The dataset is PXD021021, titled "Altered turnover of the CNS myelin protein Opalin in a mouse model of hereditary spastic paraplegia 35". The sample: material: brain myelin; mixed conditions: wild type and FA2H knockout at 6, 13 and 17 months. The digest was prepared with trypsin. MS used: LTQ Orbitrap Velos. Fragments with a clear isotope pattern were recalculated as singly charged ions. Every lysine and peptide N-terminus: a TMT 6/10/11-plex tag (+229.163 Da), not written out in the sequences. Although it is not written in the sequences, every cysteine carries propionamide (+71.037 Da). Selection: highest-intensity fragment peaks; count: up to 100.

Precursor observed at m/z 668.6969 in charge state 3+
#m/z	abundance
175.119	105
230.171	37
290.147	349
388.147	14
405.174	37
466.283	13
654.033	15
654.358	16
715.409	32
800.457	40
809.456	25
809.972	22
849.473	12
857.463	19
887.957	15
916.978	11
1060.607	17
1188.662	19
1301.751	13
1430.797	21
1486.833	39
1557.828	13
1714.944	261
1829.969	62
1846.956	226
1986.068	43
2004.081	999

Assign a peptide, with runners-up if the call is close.
* TNEKEQLQGLN[Deamidated]DR - 0.99

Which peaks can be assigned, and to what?
175.12: y1 | 230.17: intact tag | 290.15: y2 | 388.15: y3-NH3 | 405.17: y3 | 466.28: b4 2+ | 715.41: b8 2+ | 800.46: b10 2+ | 1060.61: b5 | 1188.66: b6 | 1301.75: b7 | 1486.83: b9 | 1714.94: b11 | 1829.97: b12 | 2004.08: parent